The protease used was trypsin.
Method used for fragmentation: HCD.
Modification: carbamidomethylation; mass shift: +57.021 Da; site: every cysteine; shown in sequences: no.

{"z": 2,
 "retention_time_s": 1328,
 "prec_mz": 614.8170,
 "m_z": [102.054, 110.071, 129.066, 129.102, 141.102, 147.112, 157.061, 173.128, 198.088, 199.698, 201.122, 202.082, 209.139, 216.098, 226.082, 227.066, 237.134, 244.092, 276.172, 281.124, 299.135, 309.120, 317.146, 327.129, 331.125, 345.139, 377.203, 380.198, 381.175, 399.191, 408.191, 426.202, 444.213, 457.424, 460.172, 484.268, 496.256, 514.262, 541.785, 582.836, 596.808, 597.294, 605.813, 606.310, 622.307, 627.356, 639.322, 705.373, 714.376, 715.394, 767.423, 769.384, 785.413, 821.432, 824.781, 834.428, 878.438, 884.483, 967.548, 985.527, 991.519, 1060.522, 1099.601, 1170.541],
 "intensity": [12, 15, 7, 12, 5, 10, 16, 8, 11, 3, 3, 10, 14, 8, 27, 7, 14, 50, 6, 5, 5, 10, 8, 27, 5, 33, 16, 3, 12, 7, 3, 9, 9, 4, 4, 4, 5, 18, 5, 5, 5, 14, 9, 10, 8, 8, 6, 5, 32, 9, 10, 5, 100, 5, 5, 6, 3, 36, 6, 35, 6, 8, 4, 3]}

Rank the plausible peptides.
* [+42.0106]-SNTVASLHTEK - 0.90

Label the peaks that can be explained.
102.05 a1, 110.07 H immonium, 129.10 y1-H2O, 147.11 y1, 173.13 int. TV-CO, 201.12 int. TV, 216.10 a2, 226.08 b2-H2O, 227.07 b2-NH3, 244.09 b2, 317.15 a3, 327.13 b3-H2O, 345.14 b3, 377.20 y3, 426.20 b4-H2O, 444.21 b4, 484.27 y9-H2O++, 496.26 y4-H2O, 514.26 y4, 714.38 y6, 785.41 y7, 884.48 y8, 985.53 y9

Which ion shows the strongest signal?
m/z 785.413 is y7: the last 7 residues (ASLHTEK), charge 1+.